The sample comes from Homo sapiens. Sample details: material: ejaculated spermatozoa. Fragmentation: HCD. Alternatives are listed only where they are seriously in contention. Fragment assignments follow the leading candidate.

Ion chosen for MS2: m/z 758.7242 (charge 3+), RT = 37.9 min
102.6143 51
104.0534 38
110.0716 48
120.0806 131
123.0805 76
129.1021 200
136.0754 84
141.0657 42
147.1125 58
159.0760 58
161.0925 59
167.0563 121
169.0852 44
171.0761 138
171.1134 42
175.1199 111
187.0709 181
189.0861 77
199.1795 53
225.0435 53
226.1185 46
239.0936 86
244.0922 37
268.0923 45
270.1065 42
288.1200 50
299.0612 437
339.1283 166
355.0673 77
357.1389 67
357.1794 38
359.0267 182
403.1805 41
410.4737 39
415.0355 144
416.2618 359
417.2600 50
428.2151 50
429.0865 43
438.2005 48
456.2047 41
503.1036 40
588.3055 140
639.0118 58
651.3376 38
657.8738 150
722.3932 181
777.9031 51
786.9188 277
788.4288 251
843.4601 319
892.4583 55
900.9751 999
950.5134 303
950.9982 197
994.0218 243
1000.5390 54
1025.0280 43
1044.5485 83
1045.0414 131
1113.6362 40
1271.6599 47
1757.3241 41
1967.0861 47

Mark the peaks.
ion	m/z
a2	159.0760
internal TS-CO	161.0925
internal TS-H2O	171.0761
internal IG	171.1134
y1	175.1199
b2	187.0709
internal TS	189.0861
b3-H2O	270.1065
b3	288.1200
b4-H2O	357.1389
internal DTSV	403.1805
y4	416.2618
b5-H2O	456.2047
y6	588.3055
y13 2+	657.8738
y14 2+	722.3932
y15-H2O 2+	777.9031
y15 2+	786.9188
y8	788.4288
y16 2+	843.4601
y17-NH3 2+	892.4583
y17 2+	900.9751
y18 2+	950.5134
y19 2+	994.0218
y20 2+	1044.5485
y20 2+ iso1	1045.0414

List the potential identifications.
ADTSVDLEETGRVLSIGDGIAR
Estimated probability: 99%

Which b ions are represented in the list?
b2 and b3.

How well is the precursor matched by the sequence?
Referenced to the computed m/z of 758.7239, the error is +0.4 ppm.

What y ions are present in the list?
y1, y4, y6, y8, y13, y14, y15, y16, y17, y18, y19 and y20.